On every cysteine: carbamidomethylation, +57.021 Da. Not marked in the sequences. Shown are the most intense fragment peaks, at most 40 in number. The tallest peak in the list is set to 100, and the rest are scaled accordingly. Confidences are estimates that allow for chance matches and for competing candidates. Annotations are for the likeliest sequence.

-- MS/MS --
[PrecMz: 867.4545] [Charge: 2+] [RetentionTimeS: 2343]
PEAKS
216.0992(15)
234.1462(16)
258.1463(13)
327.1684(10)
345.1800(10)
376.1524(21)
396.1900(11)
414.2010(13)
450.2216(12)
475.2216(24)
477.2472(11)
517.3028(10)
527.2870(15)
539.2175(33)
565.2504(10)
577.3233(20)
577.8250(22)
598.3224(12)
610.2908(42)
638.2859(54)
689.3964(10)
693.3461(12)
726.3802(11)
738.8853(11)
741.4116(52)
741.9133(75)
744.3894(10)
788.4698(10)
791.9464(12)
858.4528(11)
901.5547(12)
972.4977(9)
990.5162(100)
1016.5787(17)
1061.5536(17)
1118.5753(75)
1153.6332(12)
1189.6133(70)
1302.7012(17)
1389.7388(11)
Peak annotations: y2 = 234.1462 | b3 = 258.1463 | b4-H2O = 327.1684 | b4 = 345.1800 | b5-H2O = 414.2010 | y4 = 450.2216 | b6-H2O = 527.2870 | y5 = 565.2504 | b7-H2O = 598.3224 | y6 = 693.3461 | b9-H2O = 726.3802 | y15^2 = 738.8853 | b9 = 744.3894 | precursor-H2O^2 = 858.4528 | y9-H2O = 972.4977 | y9 = 990.5162 | y10 = 1061.5536 | y11 = 1118.5753 | y12 = 1189.6133 | y13 = 1302.7012 | y14 = 1389.7388
Interpretation: SGLSSLAGAPSLKDSESK (99%)
Chemical formula: C72H124N20O29; Calculated mass: 1732.8843 Da; Precursor mass error: +5.8 ppm; Protein match: Centrosomal protein 43 (CEP43, O95684); Species: Homo sapiens; Observed mass: 1732.894 Da; Order not shown by the fragments: S1-L3, P10-L12, S15-E16, S17-K18

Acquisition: This sample is of Homo sapiens origin. The proteins had been digested by trypsin. Acquired with HCD fragmentation.